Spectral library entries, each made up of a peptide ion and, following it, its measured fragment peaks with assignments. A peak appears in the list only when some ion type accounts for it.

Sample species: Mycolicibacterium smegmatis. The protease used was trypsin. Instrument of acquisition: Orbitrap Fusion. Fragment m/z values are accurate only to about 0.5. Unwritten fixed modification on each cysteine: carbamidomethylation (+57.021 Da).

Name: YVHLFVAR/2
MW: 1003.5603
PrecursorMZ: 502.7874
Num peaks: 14
157.13 130 y1-H2O
175.12 722 y1
229.14 168 y2-NH3
235.12 384 a2
328.24 104 y3-NH3
345.15 217 y3
371.79 760 y6^2
400.20 297 b3
492.33 806 y4
493.42 175 y4 13C
605.37 999 y5
606.31 236 y5 13C
742.47 457 y6
743.54 178 y6 13C
Probability: 0.99

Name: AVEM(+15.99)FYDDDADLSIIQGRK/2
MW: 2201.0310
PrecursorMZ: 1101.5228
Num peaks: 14
136.13 440 imm Y
143.19 650 a2
171.11 593 b2
300.22 753 b3
360.20 999 y3
447.22 442 b4
488.30 756 y4
601.43 801 y5
714.52 459 y6
801.51 701 y7
802.53 372 y7 13C
914.63 579 y8
915.56 341 y8 13C
1029.58 346 y9
Probability: 0.99

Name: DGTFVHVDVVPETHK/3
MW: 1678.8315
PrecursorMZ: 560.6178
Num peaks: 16
145.09 202 a2
147.02 167 y1
256.03 160 b3-H2O
274.13 159 b3
284.16 185 y2
306.08 271 y5^2
385.19 190 y3
403.13 198 b4-H2O
427.41 174 b8-H2O^2
581.04 292 y10^2
593.25 253 y5-H2O
611.38 999 y5
612.38 456 y5 13C
871.43 518 b8
970.44 310 b9
971.46 186 b9 13C
Probability: 0.99